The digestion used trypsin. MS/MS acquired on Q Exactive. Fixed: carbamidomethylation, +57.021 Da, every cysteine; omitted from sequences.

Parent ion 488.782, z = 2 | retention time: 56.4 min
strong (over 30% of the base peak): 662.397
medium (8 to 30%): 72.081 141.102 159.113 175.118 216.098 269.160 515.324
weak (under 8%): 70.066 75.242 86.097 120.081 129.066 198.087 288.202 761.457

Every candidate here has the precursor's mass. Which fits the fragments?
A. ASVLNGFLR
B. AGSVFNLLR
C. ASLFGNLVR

B: AGSVFNLLR.

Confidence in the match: 0.99
Fragment assignments:
175.118,y1
288.202,y2
515.324,y4
662.397,y5
761.457,y6
129.066,b2
216.098,b3
198.087,b3-18
72.081,Imm-V
86.097,Imm-L/I
120.081,Imm-F